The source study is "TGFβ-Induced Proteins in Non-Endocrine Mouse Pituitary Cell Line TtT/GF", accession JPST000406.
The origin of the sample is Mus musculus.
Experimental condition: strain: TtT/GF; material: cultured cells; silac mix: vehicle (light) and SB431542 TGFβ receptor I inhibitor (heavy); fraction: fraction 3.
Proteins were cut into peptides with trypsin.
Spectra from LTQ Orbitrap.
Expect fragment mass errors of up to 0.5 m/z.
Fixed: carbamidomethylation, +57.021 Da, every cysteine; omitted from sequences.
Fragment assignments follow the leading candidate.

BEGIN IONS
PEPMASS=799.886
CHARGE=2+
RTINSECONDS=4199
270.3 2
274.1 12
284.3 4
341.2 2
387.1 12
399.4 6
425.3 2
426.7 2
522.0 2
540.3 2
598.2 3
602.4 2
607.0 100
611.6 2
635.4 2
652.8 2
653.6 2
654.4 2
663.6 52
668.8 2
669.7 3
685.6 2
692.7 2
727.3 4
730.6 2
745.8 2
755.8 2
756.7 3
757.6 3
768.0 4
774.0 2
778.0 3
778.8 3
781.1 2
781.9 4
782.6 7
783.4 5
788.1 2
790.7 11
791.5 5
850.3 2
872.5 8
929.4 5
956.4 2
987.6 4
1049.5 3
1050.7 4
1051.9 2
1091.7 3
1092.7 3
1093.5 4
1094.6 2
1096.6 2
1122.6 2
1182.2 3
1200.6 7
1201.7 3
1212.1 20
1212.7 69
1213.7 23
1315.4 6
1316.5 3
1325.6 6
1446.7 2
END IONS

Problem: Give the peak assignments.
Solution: y2 (284.3), y3 (399.4), y7 (872.5), y8 (987.6), y10 (1212.7), y10 2+ (607.0), y11 (1325.6), y11 2+ (663.6), y12 2+ (756.7), b2 (274.1), b3 (387.1), b6 (727.3), b10 (1200.6), b11 (1315.4), b12 (1446.7), parent-H2O 2+ (790.7), b10 13C (1201.7), y10 13C (1213.7), b11 13C (1316.5)

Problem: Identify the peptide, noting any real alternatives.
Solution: SWLPQDCTLVDMK[+6.0201], 0.99

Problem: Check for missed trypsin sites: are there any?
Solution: Zero missed sites.